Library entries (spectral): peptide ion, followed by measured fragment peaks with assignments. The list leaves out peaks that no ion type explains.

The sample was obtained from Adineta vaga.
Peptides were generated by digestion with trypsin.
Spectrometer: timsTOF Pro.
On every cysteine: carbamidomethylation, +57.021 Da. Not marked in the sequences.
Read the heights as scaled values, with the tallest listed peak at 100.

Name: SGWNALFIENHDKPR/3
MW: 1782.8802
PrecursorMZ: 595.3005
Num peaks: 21
261.162 8 LF internal
299.172 9 NAL internal
400.267 20 y3+
496.252 13 y8-NH3++
515.295 18 y4+
516.220 14 b5+
589.627 12 precursor-NH3+++
652.353 16 y5+
718.864 13 y12-NH3++
766.396 33 y6+
878.413 9 y7-NH3+
895.440 46 y7+
990.507 10 y8-H2O+
1008.526 61 y8+
1137.579 11 y9-H2O+
1155.592 81 y9+
1268.676 100 y10+
1339.714 78 y11+
1453.756 93 y12+
1622.814 29 y13-NH3+
1639.837 15 y13+
Confidence in the match: 99%

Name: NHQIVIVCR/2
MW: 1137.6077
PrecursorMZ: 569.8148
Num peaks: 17
235.083 15 b2-NH3+
252.108 21 b2+
318.122 5 y2-NH3+
363.145 8 b3-NH3+
380.169 15 b3+
434.221 10 y3+
476.228 6 b4-NH3+
493.251 5 b4+
512.792 17 y8++
513.292 20 y8++ iso1
547.303 25 y4+
561.300 20 precursor-NH3++
592.319 6 b5+
646.370 61 y5+
759.454 80 y6+
804.470 5 b7+
887.514 100 y7+
Confidence in the match: 99%